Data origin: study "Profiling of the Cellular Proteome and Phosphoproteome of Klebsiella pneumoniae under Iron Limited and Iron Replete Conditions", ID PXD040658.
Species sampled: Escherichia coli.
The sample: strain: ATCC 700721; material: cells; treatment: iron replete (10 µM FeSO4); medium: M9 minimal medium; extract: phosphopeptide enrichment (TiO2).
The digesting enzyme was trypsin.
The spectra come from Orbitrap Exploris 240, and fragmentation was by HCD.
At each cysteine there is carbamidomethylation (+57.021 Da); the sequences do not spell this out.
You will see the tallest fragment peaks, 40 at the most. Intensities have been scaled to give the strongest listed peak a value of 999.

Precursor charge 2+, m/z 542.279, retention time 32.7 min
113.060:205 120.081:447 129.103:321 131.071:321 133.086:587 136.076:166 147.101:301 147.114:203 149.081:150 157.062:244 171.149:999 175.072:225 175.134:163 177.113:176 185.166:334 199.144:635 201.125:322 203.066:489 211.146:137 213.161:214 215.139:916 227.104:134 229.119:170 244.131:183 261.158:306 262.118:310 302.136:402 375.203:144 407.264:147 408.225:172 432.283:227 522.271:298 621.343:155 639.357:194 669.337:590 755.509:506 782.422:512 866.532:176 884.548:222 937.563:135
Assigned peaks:
* 669.337 = y5
* 782.422 = y6
* 203.066 = b2
* 120.081 = F immonium
* 302.136 = b3
* 129.103 = y1-H2O
* 261.158 = y2
* 522.271 = y4
* 175.072 = a2
* 147.114 = y1
* 244.131 = y2-NH3
* 408.225 = y3
* 375.203 = int(LFN)
Proposed sequence: SDVLFNFNK
ID confidence: firm
Modified residues: none
Formula: C50H74N12O15
Calculated mass: 1082.5397 Da
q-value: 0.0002
Taxon: Escherichia coli
Precursor neutral mass: 1082.543 Da